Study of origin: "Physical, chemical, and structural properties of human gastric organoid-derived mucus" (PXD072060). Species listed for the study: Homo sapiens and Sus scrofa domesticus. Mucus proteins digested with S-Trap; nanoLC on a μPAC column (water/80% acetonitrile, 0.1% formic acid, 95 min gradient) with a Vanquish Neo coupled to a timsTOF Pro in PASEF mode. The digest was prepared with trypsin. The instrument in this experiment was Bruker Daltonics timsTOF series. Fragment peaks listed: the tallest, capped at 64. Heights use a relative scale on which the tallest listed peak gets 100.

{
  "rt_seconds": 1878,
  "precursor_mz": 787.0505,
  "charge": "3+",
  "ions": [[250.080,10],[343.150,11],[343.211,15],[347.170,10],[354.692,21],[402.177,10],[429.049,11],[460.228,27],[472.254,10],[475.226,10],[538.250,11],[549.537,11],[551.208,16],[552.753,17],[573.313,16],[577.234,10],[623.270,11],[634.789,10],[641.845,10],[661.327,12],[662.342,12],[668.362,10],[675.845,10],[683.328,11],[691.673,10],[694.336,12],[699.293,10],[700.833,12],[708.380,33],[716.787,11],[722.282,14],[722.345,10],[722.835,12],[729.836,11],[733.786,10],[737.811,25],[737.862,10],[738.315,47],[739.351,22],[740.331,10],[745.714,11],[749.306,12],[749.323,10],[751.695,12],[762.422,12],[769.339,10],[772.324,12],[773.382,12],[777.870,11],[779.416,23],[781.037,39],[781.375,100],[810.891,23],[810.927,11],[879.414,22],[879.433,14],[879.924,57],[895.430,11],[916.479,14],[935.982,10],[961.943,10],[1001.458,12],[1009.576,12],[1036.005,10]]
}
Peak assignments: {"y3": 343.211, "y4": 472.254, "y6": 708.380, "y6(2+)": 354.692, "y7": 779.416, "y8": 916.479, "y12(2+)": 683.328, "y15(2+)": 810.891, "y16(2+)": 879.414, "y19(2+)": 1036.005, "b6": 739.351, "y14-H2O(2+)": 773.382, "prec-H2O(3+)": 781.037, "prec-NH3(3+)": 781.375}
Peptide: QC(cam)SILHGPTFAAC(cam)HAHVEPAR [90%]
Modifications: carbamidomethylation on C2 and carbamidomethylation on C13 | Elemental formula: C101H155N33O29S2 | Precursor neutral mass: 2358.130 Da | Order not shown by the fragments: Q1-C2, S3-L5, G7-T9, F10-C13, H16-V17, P19-R21